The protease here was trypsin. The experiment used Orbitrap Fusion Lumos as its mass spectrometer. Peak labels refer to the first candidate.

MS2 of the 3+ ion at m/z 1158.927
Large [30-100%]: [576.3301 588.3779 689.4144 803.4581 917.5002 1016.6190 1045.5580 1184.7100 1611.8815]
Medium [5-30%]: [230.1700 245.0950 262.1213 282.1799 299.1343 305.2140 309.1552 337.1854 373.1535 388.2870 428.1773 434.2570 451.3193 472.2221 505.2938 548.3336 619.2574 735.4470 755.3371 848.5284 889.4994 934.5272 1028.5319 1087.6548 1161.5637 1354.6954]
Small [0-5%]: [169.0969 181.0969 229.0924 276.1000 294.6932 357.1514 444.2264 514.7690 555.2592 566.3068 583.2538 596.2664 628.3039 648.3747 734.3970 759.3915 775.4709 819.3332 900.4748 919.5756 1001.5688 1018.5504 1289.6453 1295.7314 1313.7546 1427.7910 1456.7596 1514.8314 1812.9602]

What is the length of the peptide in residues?
Number of residues: 26.

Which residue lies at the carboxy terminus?
K = lysine.

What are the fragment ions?
y1 +K(+304.21): 451.3193
y2 +H: 588.3779
y2^2+: 294.6932
y3 +F: 735.4470
y4 +L: 848.5284
y5 +A: 919.5756
y6 +P: 1016.6190
y7 +A: 1087.6548
y8 +P: 1184.7100
y9 +E: 1313.7546
y10 +N: 1427.7910
y11 +S: 1514.8314
y12 +P: 1611.8815
b1 +(+304.21)-E: 434.2570
b2 +A: 505.2938
b3 +A: 576.3301
b4 +L: 689.4144
b5 +N: 803.4581
b6 +N: 917.5002
b7 +Q: 1045.5580
b9 +PM(+15.99): 1289.6453
y9-H2O: 1295.7314
y9-H2O^2+: 648.3747
b6-NH3: 900.4748
b7-NH3: 1028.5319
a3: 548.3336
a6: 889.4994
internal PA: 169.0969
internal NN: 229.0924
internal PM(+15.99): 245.0950
internal M(+15.99)Q: 276.1000
internal PAL: 282.1799
internal PSN: 299.1343
internal PAPA: 337.1854
internal NNQ: 357.1514
internal QPM(+15.99): 373.1535
internal EPSN: 428.1773
internal PM(+15.99)QV: 472.2221
internal PALFH: 566.3068
internal PSNEPA: 596.2664
internal PM(+15.99)QVM(+15.99): 619.2574
intact tag: 305.2140

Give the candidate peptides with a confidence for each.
{"(+304.21)-EAALNNQPM(+15.99)QVM(+15.99)AEPSNEPAPALFHK(+304.21)": "firm"}